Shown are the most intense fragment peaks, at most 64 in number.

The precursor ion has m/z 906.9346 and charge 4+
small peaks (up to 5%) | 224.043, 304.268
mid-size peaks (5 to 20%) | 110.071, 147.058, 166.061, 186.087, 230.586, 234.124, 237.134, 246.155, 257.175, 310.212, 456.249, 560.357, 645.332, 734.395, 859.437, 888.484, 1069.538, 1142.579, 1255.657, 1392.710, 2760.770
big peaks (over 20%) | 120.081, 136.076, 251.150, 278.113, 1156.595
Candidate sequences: {"LHPLVC[+71.0371]TAYNADFDGDQMAVHVPLSAE[+14.0157]AQAEAR": "35%"}
What each peak is: y11 = 1156.60, immonium Y = 136.08, b2 = 251.15, immonium F = 120.08, internal YN = 278.11, immonium H = 110.07, b5 = 560.36, y13 = 1392.71, y2 = 246.16, y12 = 1255.66, b9 = 1069.54, internal NA = 186.09, b8-H2O = 888.48, y6 = 645.33, internal PLV = 310.21, b6 = 734.40, y8 = 859.44, internal VH = 237.13

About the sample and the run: Organism: Bacillus subtilis subsp. subtilis str. 168. The sample: strain: 168. Digestion: trypsin. Instrument: Q Exactive.